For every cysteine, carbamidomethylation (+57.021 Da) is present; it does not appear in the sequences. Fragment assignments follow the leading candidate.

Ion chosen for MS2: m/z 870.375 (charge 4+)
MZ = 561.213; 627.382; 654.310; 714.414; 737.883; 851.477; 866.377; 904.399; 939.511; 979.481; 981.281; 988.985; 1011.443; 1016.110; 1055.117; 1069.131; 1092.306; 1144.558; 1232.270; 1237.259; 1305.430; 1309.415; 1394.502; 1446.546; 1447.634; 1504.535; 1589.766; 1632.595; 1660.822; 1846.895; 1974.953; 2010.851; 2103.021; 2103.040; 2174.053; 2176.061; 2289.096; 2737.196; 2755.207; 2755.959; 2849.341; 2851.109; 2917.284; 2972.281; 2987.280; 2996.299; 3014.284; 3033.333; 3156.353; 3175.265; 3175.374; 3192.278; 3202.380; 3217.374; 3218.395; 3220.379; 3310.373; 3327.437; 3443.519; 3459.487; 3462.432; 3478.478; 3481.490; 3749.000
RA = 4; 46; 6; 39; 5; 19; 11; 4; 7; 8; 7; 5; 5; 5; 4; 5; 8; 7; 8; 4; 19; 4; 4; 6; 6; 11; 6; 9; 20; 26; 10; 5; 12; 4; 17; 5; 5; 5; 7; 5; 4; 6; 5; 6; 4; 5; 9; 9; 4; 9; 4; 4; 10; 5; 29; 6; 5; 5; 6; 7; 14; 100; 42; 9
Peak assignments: 627.382 -> y5, 714.414 -> y6 +S, 851.477 -> y7 +H, 737.883 -> y12++, 1589.766 -> y13 +D, 1660.822 -> y14 +A, 1846.895 -> y15 +W, 1974.953 -> y16 +Q, 2103.021 -> y17 +Q, 2174.053 -> y18 +A, 1144.558 -> y19++ +N, 1305.430 -> b10, 1504.535 -> b12 +AQ, 1632.595 -> b13 +Q, 979.481 -> y16-NH3++, 3478.478 -> precursor
Putative peptide: M(+15.99)EWNYDAQVNAQQWADKCTFSHSPIELR plus a calcium ion in place of two protons (+37.947 Da), site not determined
Confidence in the match: 0.40
Alternative assignments: another sequence or form - 0.60

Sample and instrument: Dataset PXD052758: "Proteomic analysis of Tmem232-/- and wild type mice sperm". The sample was prepared from Mus musculus. Proteins were subjected to digestion with trypsin. What were the spectra measured on? timsTOF Pro. Peaks come from MaxQuant's processed lists, in which most multiply charged fragments are given as 1+.